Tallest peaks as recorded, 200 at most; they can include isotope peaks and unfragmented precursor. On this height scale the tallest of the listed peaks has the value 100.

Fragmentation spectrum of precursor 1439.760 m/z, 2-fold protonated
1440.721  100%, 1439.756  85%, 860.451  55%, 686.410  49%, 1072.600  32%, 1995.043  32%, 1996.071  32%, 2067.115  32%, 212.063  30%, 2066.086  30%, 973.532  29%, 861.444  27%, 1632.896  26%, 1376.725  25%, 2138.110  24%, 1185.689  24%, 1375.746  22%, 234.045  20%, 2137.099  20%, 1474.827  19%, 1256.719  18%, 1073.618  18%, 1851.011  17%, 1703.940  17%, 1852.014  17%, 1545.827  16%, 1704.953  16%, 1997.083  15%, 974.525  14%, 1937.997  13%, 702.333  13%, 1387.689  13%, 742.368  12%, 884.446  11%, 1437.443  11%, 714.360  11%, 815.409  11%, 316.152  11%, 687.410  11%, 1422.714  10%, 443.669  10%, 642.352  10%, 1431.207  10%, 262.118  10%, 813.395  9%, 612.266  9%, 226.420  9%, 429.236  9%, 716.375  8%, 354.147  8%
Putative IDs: {"LSDLQNAAAGSFASAFAALVLC[Propionamide]PTELVK": "90%"}
Mods: propionamide on C22
Calculated mass: 2877.4946 Da
Share of listed intensity explained: 53%
Bonds covered: 15 of 27
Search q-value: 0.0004
Organism: Homo sapiens
Measured neutral mass: 2877.505 Da
Peak labels: [(316.152, "b3+"), (429.236, "b4+"), (686.410, "y6+"), (687.410, "y6+ 13C"), (742.368, "b7+"), (813.395, "b8+"), (860.451, "y7+"), (884.446, "b9+"), (973.532, "y8+"), (1072.600, "y9+"), (1185.689, "y10+"), (1256.719, "y11+"), (1439.756, "p++"), (1474.827, "y13+"), (1632.896, "y15+"), (1703.940, "y16+"), (1704.953, "y16+ 13C"), (1851.011, "y17+"), (1852.014, "y17+ 13C"), (1995.043, "y19+"), (2066.086, "y20+"), (2137.099, "y21+"), (2138.110, "y21+ 13C")]

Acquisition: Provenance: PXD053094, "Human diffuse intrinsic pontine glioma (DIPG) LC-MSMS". Sampled organism(s): Homo sapiens. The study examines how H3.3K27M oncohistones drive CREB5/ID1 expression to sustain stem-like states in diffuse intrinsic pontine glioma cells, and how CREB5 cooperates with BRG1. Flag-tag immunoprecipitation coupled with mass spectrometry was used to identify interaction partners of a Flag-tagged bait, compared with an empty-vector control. Digestion of the proteins employed trypsin. Data were collected with HCD fragmentation on Q Exactive HF.